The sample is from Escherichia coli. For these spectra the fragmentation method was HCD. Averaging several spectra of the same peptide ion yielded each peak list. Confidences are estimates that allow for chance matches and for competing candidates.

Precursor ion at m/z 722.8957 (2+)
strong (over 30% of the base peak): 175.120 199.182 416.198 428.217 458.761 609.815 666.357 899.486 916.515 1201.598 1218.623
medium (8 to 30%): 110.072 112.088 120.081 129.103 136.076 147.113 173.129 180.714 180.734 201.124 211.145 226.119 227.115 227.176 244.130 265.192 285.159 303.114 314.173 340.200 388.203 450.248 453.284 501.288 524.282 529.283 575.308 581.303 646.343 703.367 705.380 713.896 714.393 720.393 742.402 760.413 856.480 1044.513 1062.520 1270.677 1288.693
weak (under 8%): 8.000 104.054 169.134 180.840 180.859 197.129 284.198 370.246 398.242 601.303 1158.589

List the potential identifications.
IIGGGMPVGAFGGRR 0.99

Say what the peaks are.
- 104.05: imm(M)
- 112.09: imm(R-NH3)
- 120.08: imm(F)
- 169.13: int(PV-CO)
- 175.12: y1
- 197.13: int(PV)
- 199.18: a2
- 227.18: b2
- 284.20: b3
- 285.16: int(IGGG)
- 303.11: int(GGGM)
- 370.25: a5
- 398.24: b5
- 450.25: y9-NH3++
- 458.76: y9++
- 501.29: a6
- 524.28: y10++
- 529.28: b6
- 575.31: y5-NH3
- 581.30: y12++
- 601.30: y13-NH3++
- 609.82: y13++
- 646.34: y6-NH3
- 666.36: y14++
- 703.37: y7-NH3
- 713.90: p-H2O++
- 714.39: p-H2O++ 13C
- 720.39: y7
- 899.49: y9-NH3
- 916.52: y9
- 1201.60: y13-NH3
- 1218.62: y13
- 1270.68: b14